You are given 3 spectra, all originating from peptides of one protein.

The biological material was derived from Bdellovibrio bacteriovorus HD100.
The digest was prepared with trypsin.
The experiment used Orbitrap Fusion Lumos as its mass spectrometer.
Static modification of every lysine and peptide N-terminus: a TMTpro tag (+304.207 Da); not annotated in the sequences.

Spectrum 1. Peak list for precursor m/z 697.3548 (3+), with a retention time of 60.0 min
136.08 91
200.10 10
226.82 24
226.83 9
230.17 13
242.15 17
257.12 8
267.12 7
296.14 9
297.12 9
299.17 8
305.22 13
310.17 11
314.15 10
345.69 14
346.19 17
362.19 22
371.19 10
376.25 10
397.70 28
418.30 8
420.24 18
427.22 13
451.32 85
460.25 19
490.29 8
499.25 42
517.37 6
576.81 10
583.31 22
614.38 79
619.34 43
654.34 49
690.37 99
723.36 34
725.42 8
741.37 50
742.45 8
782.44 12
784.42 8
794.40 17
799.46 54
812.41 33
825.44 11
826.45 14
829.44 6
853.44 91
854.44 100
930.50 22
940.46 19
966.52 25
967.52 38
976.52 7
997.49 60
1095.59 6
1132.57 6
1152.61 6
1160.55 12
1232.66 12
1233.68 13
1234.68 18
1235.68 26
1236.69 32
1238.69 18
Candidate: DYASAQGYMGQYK (very high)
Interpreted peaks:
136.08 91 imm. Y
200.10 10 internal AQ
226.82 24 unassigned
226.83 9 unassigned
230.17 13 unassigned
242.15 17 unassigned
257.12 8 internal AQG
267.12 7 unassigned
296.14 9 unassigned
297.12 9 unassigned
299.17 8 unassigned
305.22 13 intact tag
310.17 11 unassigned
314.15 10 unassigned
345.69 14 unassigned
346.19 17 unassigned
362.19 22 unassigned
371.19 10 unassigned
376.25 10 unassigned
397.70 28 unassigned
418.30 8 unassigned
420.24 18 b1
427.22 13 unassigned
451.32 85 y1
460.25 19 unassigned
490.29 8 unassigned
499.25 42 unassigned
517.37 6 unassigned
576.81 10 unassigned
583.31 22 b2
614.38 79 y2
619.34 43 unassigned
654.34 49 b3
690.37 99 unassigned
723.36 34 b4-H2O
725.42 8 y3-NH3
741.37 50 b4
742.45 8 y3
782.44 12 y4-NH3
784.42 8 a5
794.40 17 b5-H2O
799.46 54 y4
812.41 33 b5
825.44 11 unassigned
826.45 14 unassigned
829.44 6 unassigned
853.44 91 unassigned
854.44 100 unassigned
930.50 22 y5
940.46 19 b6
966.52 25 unassigned
967.52 38 unassigned
976.52 7 unassigned
997.49 60 b7
1095.59 6 unassigned
1132.57 6 unassigned
1152.61 6 unassigned
1160.55 12 b8
1232.66 12 unassigned
1233.68 13 unassigned
1234.68 18 unassigned
1235.68 26 unassigned
1236.69 32 unassigned
1238.69 18 unassigned

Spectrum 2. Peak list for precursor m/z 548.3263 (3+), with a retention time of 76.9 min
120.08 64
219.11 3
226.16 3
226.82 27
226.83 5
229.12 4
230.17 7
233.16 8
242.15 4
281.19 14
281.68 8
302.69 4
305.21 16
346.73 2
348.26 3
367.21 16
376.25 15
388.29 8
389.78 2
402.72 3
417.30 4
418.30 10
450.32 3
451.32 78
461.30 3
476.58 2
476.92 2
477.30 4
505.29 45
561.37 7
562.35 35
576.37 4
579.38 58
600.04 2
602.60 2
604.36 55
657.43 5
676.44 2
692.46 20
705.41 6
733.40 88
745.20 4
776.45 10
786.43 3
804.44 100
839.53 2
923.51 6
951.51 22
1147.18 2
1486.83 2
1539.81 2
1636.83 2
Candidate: AEVEAFLQK (very high)
Interpreted peaks:
120.08 64 imm. F
219.11 3 internal AF
226.16 3 y1^2
226.82 27 unassigned
226.83 5 unassigned
229.12 4 internal EV
230.17 7 unassigned
233.16 8 unassigned
242.15 4 internal LQ
281.19 14 unassigned
281.68 8 y2-NH3^2
302.69 4 unassigned
305.21 16 intact tag
346.73 2 y3^2
348.26 3 a1
367.21 16 unassigned
376.25 15 b1
388.29 8 unassigned
389.78 2 unassigned
402.72 3 unassigned
417.30 4 unassigned
418.30 10 unassigned
450.32 3 unassigned
451.32 78 y1
461.30 3 unassigned
476.58 2 unassigned
476.92 2 unassigned
477.30 4 a2
505.29 45 b2
561.37 7 y2-H2O
562.35 35 y2-NH3
576.37 4 a3
579.38 58 y2
600.04 2 unassigned
602.60 2 unassigned
604.36 55 b3
657.43 5 unassigned
676.44 2 unassigned
692.46 20 y3
705.41 6 a4
733.40 88 b4
745.20 4 unassigned
776.45 10 a5
786.43 3 b5-H2O
804.44 100 b5
839.53 2 y4
923.51 6 a6
951.51 22 b6
1147.18 2 unassigned
1486.83 2 unassigned
1539.81 2 unassigned
1636.83 2 unassigned

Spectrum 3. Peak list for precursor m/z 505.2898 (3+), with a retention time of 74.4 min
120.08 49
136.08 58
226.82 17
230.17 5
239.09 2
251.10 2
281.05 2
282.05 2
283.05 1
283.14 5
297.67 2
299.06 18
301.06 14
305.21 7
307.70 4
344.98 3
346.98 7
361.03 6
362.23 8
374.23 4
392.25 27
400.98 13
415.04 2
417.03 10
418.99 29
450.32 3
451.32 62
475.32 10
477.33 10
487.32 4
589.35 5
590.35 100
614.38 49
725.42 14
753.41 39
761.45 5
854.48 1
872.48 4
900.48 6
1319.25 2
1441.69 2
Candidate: GLDYFYK (very high)
Interpreted peaks:
120.08 49 imm. F
136.08 58 imm. Y
226.82 17 unassigned
230.17 5 unassigned
239.09 2 unassigned
251.10 2 unassigned
281.05 2 unassigned
282.05 2 unassigned
283.05 1 unassigned
283.14 5 unassigned
297.67 2 unassigned
299.06 18 unassigned
301.06 14 unassigned
305.21 7 intact tag
307.70 4 y2^2
344.98 3 unassigned
346.98 7 unassigned
361.03 6 unassigned
362.23 8 b1
374.23 4 unassigned
392.25 27 unassigned
400.98 13 unassigned
415.04 2 unassigned
417.03 10 unassigned
418.99 29 unassigned
450.32 3 unassigned
451.32 62 y1
475.32 10 b2
477.33 10 unassigned
487.32 4 unassigned
589.35 5 unassigned
590.35 100 b3
614.38 49 y2
725.42 14 a4
753.41 39 b4
761.45 5 y3
854.48 1 unassigned
872.48 4 a5
900.48 6 b5
1319.25 2 unassigned
1441.69 2 unassigned

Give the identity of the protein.
Histidinol-phosphate aminotransferase (hisC, P60998).

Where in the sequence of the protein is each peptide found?
AEVEAFLQK (176-184), DYASAQGYMGQYK (207-219), GLDYFYK (288-294).

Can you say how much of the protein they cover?
Together they cover 29 out of 372 residues (8%).